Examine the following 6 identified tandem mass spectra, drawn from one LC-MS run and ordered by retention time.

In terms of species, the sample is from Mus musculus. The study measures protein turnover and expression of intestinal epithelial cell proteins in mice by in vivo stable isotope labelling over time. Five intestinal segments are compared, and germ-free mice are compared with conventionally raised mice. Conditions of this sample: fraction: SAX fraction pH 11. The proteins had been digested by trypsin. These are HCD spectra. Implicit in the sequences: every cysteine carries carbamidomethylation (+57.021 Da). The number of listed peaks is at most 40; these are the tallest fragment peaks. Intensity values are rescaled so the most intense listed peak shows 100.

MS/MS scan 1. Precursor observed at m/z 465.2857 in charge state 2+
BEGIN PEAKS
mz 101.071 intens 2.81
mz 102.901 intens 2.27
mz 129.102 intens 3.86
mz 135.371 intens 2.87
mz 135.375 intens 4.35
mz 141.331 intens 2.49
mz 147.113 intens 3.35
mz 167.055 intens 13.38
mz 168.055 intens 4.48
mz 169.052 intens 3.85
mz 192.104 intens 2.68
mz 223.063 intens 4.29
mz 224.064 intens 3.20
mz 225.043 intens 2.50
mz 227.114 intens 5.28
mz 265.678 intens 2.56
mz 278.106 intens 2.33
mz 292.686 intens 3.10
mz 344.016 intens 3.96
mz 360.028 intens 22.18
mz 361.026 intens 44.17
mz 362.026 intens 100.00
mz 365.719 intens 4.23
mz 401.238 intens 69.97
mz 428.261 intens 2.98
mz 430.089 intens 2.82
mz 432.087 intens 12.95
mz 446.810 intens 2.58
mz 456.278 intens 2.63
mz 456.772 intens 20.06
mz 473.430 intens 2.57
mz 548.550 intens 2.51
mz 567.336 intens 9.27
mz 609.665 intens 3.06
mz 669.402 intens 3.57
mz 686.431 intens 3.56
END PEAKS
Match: SRAIRQAK
Probability: 0.90
Stretches of unproven order: S1-R2, A3-I4, Q6-A7
Assigned peaks:
BEGIN PEAKS
mz 101.071 intens 2.81 imm Q
mz 102.901 intens 2.27 n/a
mz 129.102 intens 3.86 y1-H2O
mz 135.371 intens 2.87 n/a
mz 135.375 intens 4.35 n/a
mz 141.331 intens 2.49 n/a
mz 147.113 intens 3.35 y1
mz 167.055 intens 13.38 n/a
mz 168.055 intens 4.48 n/a
mz 169.052 intens 3.85 n/a
mz 192.104 intens 2.68 n/a
mz 223.063 intens 4.29 n/a
mz 224.064 intens 3.20 n/a
mz 225.043 intens 2.50 n/a
mz 227.114 intens 5.28 b2-NH3
mz 265.678 intens 2.56 n/a
mz 278.106 intens 2.33 n/a
mz 292.686 intens 3.10 b5 2+
mz 344.016 intens 3.96 n/a
mz 360.028 intens 22.18 n/a
mz 361.026 intens 44.17 n/a
mz 362.026 intens 100.00 n/a
mz 365.719 intens 4.23 n/a
mz 401.238 intens 69.97 n/a
mz 428.261 intens 2.98 b4
mz 430.089 intens 2.82 n/a
mz 432.087 intens 12.95 n/a
mz 446.810 intens 2.58 n/a
mz 456.278 intens 2.63 p-H2O 2+
mz 456.772 intens 20.06 p-NH3 2+
mz 473.430 intens 2.57 n/a
mz 548.550 intens 2.51 n/a
mz 567.336 intens 9.27 b5-NH3
mz 609.665 intens 3.06 n/a
mz 669.402 intens 3.57 y6-NH3
mz 686.431 intens 3.56 y6
END PEAKS

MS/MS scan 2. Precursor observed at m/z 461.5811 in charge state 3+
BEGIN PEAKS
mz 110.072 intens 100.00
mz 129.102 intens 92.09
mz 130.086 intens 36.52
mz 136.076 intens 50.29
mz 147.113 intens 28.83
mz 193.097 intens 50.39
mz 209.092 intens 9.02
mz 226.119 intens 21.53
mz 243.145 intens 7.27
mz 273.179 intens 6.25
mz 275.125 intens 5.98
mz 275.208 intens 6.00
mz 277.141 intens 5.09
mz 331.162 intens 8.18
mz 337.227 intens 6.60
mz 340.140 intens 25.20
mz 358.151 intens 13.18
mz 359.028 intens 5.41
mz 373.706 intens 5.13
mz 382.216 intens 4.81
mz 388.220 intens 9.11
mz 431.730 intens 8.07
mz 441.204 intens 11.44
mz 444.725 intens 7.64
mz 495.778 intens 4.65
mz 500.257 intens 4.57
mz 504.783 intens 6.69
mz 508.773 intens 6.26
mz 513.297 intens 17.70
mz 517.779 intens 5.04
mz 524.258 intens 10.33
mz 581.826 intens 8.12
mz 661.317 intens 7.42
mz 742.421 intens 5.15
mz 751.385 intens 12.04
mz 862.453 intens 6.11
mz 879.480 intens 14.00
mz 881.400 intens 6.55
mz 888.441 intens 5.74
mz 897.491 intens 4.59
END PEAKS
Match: GYHHRTEINKK
Probability: 0.85
Alternative assignments: GYHHRTELNKK 0.15
Stretches of unproven order: G1-Y2, H4-E7, I8-N9
Assigned peaks (first sequence):
BEGIN PEAKS
mz 110.072 intens 100.00 imm H
mz 129.102 intens 92.09 y1-H2O
mz 130.086 intens 36.52 y1-NH3
mz 136.076 intens 50.29 imm Y
mz 147.113 intens 28.83 y1
mz 193.097 intens 50.39 a2
mz 209.092 intens 9.02 n/a
mz 226.119 intens 21.53 n/a
mz 243.145 intens 7.27 int. NK
mz 273.179 intens 6.25 n/a
mz 275.125 intens 5.98 int. HH
mz 275.208 intens 6.00 y2
mz 277.141 intens 5.09 n/a
mz 331.162 intens 8.18 n/a
mz 337.227 intens 6.60 n/a
mz 340.140 intens 25.20 b3-H2O
mz 358.151 intens 13.18 b3
mz 359.028 intens 5.41 n/a
mz 373.706 intens 5.13 n/a
mz 382.216 intens 4.81 n/a
mz 388.220 intens 9.11 y9 3+
mz 431.730 intens 8.07 n/a
mz 441.204 intens 11.44 b7 2+
mz 444.725 intens 7.64 n/a
mz 495.778 intens 4.65 n/a
mz 500.257 intens 4.57 n/a
mz 504.783 intens 6.69 y8-NH3 2+
mz 508.773 intens 6.26 n/a
mz 513.297 intens 17.70 y8 2+
mz 517.779 intens 5.04 n/a
mz 524.258 intens 10.33 int. HRTE
mz 581.826 intens 8.12 y9 2+
mz 661.317 intens 7.42 n/a
mz 742.421 intens 5.15 n/a
mz 751.385 intens 12.04 n/a
mz 862.453 intens 6.11 n/a
mz 879.480 intens 14.00 n/a
mz 881.400 intens 6.55 b7
mz 888.441 intens 5.74 n/a
mz 897.491 intens 4.59 n/a
END PEAKS

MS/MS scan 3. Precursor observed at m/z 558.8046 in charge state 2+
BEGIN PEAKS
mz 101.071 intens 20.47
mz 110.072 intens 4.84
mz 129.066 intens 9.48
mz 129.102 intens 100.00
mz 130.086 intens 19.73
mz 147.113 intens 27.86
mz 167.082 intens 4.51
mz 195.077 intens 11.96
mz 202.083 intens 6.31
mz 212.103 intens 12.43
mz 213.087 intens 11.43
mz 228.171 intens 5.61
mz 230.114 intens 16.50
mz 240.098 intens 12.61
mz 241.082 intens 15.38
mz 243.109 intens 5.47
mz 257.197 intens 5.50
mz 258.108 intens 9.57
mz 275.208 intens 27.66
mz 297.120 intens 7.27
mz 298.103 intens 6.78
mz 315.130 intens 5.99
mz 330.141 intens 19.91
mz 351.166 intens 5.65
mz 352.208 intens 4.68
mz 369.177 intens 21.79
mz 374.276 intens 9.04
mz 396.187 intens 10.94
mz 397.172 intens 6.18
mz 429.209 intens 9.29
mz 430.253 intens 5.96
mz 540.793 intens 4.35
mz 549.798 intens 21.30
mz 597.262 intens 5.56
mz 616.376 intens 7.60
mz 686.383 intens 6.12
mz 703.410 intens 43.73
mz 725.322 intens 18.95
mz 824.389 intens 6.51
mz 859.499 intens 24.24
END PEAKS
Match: QEGVSNQVKK
Probability: 0.99
Protein match: Ribosome-binding protein 1 (Rrbp1, Q99PL5)
Location: 753-762
Species: Mus musculus
Stretches of unproven order: Q1-E2, N6-Q7
Assigned peaks:
BEGIN PEAKS
mz 101.071 intens 20.47 a1
mz 110.072 intens 4.84 n/a
mz 129.066 intens 9.48 n/a
mz 129.102 intens 100.00 y1-H2O
mz 130.086 intens 19.73 y1-NH3
mz 147.113 intens 27.86 y1
mz 167.082 intens 4.51 n/a
mz 195.077 intens 11.96 n/a
mz 202.083 intens 6.31 int. SN
mz 212.103 intens 12.43 n/a
mz 213.087 intens 11.43 n/a
mz 228.171 intens 5.61 int. VK
mz 230.114 intens 16.50 a2
mz 240.098 intens 12.61 b2-H2O
mz 241.082 intens 15.38 b2-NH3
mz 243.109 intens 5.47 int. NQ
mz 257.197 intens 5.50 y2-H2O
mz 258.108 intens 9.57 b2
mz 275.208 intens 27.66 y2
mz 297.120 intens 7.27 b3-H2O
mz 298.103 intens 6.78 b3-NH3
mz 315.130 intens 5.99 b3
mz 330.141 intens 19.91 int. SNQ
mz 351.166 intens 5.65 n/a
mz 352.208 intens 4.68 y6 2+
mz 369.177 intens 21.79 n/a
mz 374.276 intens 9.04 y3
mz 396.187 intens 10.94 b4-H2O
mz 397.172 intens 6.18 b4-NH3
mz 429.209 intens 9.29 int. VSNQ
mz 430.253 intens 5.96 y8 2+
mz 540.793 intens 4.35 n/a
mz 549.798 intens 21.30 p-H2O 2+
mz 597.262 intens 5.56 b6-H2O
mz 616.376 intens 7.60 y5
mz 686.383 intens 6.12 y6-NH3
mz 703.410 intens 43.73 y6
mz 725.322 intens 18.95 b7-H2O
mz 824.389 intens 6.51 b8-H2O
mz 859.499 intens 24.24 y8
END PEAKS

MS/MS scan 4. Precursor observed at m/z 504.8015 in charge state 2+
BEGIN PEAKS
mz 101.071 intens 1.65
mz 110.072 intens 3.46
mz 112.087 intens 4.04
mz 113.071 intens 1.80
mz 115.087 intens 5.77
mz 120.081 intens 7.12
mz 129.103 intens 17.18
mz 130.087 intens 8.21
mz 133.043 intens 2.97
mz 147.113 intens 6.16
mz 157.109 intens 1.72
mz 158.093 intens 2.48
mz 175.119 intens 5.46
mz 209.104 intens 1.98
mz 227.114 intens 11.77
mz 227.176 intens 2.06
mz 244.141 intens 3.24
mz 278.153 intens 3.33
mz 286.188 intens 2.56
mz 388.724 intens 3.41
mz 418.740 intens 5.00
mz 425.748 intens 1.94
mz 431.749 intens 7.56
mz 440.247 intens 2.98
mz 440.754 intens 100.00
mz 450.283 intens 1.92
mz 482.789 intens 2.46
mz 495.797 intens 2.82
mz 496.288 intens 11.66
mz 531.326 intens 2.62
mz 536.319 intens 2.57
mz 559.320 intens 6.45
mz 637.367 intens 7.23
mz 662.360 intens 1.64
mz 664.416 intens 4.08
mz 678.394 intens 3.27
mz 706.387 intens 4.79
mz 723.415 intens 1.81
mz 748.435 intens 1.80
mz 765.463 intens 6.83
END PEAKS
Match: SRTTLFRK
Probability: 0.99
Protein match: Apoptosis-inducing factor 1, mitochondrial (Aifm1, Q9Z0X1)
Location: 278-285
Species: Mus musculus
Stretches of unproven order: S1-R2, T4-L5
Assigned peaks:
BEGIN PEAKS
mz 101.071 intens 1.65 n/a
mz 110.072 intens 3.46 n/a
mz 112.087 intens 4.04 imm R-NH3
mz 113.071 intens 1.80 n/a
mz 115.087 intens 5.77 n/a
mz 120.081 intens 7.12 imm F
mz 129.103 intens 17.18 y1-H2O
mz 130.087 intens 8.21 y1-NH3
mz 133.043 intens 2.97 n/a
mz 147.113 intens 6.16 y1
mz 157.109 intens 1.72 n/a
mz 158.093 intens 2.48 n/a
mz 175.119 intens 5.46 n/a
mz 209.104 intens 1.98 n/a
mz 227.114 intens 11.77 b2-NH3
mz 227.176 intens 2.06 n/a
mz 244.141 intens 3.24 b2
mz 278.153 intens 3.33 n/a
mz 286.188 intens 2.56 y2-NH3
mz 388.724 intens 3.41 n/a
mz 418.740 intens 5.00 n/a
mz 425.748 intens 1.94 n/a
mz 431.749 intens 7.56 b7 2+
mz 440.247 intens 2.98 n/a
mz 440.754 intens 100.00 n/a
mz 450.283 intens 1.92 y3
mz 482.789 intens 2.46 n/a
mz 495.797 intens 2.82 p-H2O 2+
mz 496.288 intens 11.66 p-NH3 2+
mz 531.326 intens 2.62 a5
mz 536.319 intens 2.57 n/a
mz 559.320 intens 6.45 b5
mz 637.367 intens 7.23 n/a
mz 662.360 intens 1.64 n/a
mz 664.416 intens 4.08 y5
mz 678.394 intens 3.27 a6
mz 706.387 intens 4.79 b6
mz 723.415 intens 1.81 n/a
mz 748.435 intens 1.80 y6-NH3
mz 765.463 intens 6.83 y6
END PEAKS

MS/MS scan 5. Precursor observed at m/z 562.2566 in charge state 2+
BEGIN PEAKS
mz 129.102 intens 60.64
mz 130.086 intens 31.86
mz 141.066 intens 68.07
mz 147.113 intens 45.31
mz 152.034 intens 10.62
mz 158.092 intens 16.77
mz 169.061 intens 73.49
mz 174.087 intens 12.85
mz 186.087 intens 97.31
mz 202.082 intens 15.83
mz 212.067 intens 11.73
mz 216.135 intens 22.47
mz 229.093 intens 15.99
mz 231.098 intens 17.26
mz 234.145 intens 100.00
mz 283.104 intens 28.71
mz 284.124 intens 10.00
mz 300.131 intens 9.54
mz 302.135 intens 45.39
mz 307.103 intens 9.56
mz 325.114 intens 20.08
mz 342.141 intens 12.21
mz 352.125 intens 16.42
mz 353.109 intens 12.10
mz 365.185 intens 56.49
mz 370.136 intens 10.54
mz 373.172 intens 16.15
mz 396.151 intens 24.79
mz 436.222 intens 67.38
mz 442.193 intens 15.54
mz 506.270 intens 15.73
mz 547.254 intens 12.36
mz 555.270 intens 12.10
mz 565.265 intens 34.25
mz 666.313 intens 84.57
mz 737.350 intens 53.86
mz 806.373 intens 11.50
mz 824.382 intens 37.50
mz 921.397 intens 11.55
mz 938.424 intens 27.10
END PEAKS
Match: ANNSATEAMSK
Probability: 0.99
Protein match: Desmoplakin (Dsp, E9Q557)
Location: 1529-1539
Species: Mus musculus
Stretches of unproven order: A1-N2
Assigned peaks:
BEGIN PEAKS
mz 129.102 intens 60.64 y1-H2O
mz 130.086 intens 31.86 y1-NH3
mz 141.066 intens 68.07 n/a
mz 147.113 intens 45.31 y1
mz 152.034 intens 10.62 n/a
mz 158.092 intens 16.77 a2
mz 169.061 intens 73.49 b2-NH3
mz 174.087 intens 12.85 int. NS-CO
mz 186.087 intens 97.31 b2
mz 202.082 intens 15.83 int. NS
mz 212.067 intens 11.73 n/a
mz 216.135 intens 22.47 y2-H2O
mz 229.093 intens 15.99 int. NN
mz 231.098 intens 17.26 int. TE
mz 234.145 intens 100.00 y2
mz 283.104 intens 28.71 b3-NH3
mz 284.124 intens 10.00 int. ATE-H2O
mz 300.131 intens 9.54 b3
mz 302.135 intens 45.39 int. ATE
mz 307.103 intens 9.56 n/a
mz 325.114 intens 20.08 n/a
mz 342.141 intens 12.21 n/a
mz 352.125 intens 16.42 n/a
mz 353.109 intens 12.10 n/a
mz 365.185 intens 56.49 y3
mz 370.136 intens 10.54 b4-NH3
mz 373.172 intens 16.15 int. ATEA
mz 396.151 intens 24.79 n/a
mz 436.222 intens 67.38 y4
mz 442.193 intens 15.54 n/a
mz 506.270 intens 15.73 n/a
mz 547.254 intens 12.36 y5-H2O
mz 555.270 intens 12.10 n/a
mz 565.265 intens 34.25 y5
mz 666.313 intens 84.57 y6
mz 737.350 intens 53.86 y7
mz 806.373 intens 11.50 y8-H2O
mz 824.382 intens 37.50 y8
mz 921.397 intens 11.55 y9-NH3
mz 938.424 intens 27.10 y9
END PEAKS

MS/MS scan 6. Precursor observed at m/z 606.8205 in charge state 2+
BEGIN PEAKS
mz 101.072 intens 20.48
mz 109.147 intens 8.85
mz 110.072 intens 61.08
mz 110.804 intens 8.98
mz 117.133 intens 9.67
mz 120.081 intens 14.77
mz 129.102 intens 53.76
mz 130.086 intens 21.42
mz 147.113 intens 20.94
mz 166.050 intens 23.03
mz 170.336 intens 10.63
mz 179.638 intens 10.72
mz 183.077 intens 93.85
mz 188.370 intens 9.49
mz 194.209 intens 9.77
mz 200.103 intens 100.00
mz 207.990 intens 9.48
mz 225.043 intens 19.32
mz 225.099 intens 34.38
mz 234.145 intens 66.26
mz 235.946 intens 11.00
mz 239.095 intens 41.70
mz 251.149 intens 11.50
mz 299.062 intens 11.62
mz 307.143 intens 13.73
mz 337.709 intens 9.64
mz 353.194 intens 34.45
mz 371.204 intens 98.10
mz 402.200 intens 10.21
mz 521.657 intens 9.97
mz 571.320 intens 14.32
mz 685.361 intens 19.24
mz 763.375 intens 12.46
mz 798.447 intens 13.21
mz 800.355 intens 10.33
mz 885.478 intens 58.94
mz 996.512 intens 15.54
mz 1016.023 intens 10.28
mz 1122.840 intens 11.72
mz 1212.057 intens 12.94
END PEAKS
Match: AQQSLNSIHSK
Probability: 0.99
Stretches of unproven order: A1-Q2, S7-I8
Assigned peaks:
BEGIN PEAKS
mz 101.072 intens 20.48 imm Q
mz 109.147 intens 8.85 n/a
mz 110.072 intens 61.08 imm H
mz 110.804 intens 8.98 n/a
mz 117.133 intens 9.67 n/a
mz 120.081 intens 14.77 n/a
mz 129.102 intens 53.76 y1-H2O
mz 130.086 intens 21.42 y1-NH3
mz 147.113 intens 20.94 y1
mz 166.050 intens 23.03 n/a
mz 170.336 intens 10.63 n/a
mz 179.638 intens 10.72 n/a
mz 183.077 intens 93.85 b2-NH3
mz 188.370 intens 9.49 n/a
mz 194.209 intens 9.77 n/a
mz 200.103 intens 100.00 b2
mz 207.990 intens 9.48 n/a
mz 225.043 intens 19.32 n/a
mz 225.099 intens 34.38 int. HS
mz 234.145 intens 66.26 y2
mz 235.946 intens 11.00 n/a
mz 239.095 intens 41.70 n/a
mz 251.149 intens 11.50 int. IH
mz 299.062 intens 11.62 n/a
mz 307.143 intens 13.73 n/a
mz 337.709 intens 9.64 n/a
mz 353.194 intens 34.45 y3-H2O
mz 371.204 intens 98.10 y3
mz 402.200 intens 10.21 int. SLNS
mz 521.657 intens 9.97 n/a
mz 571.320 intens 14.32 y5
mz 685.361 intens 19.24 y6
mz 763.375 intens 12.46 n/a
mz 798.447 intens 13.21 y7
mz 800.355 intens 10.33 n/a
mz 885.478 intens 58.94 y8
mz 996.512 intens 15.54 y9-NH3
mz 1016.023 intens 10.28 n/a
mz 1122.840 intens 11.72 n/a
mz 1212.057 intens 12.94 n/a
END PEAKS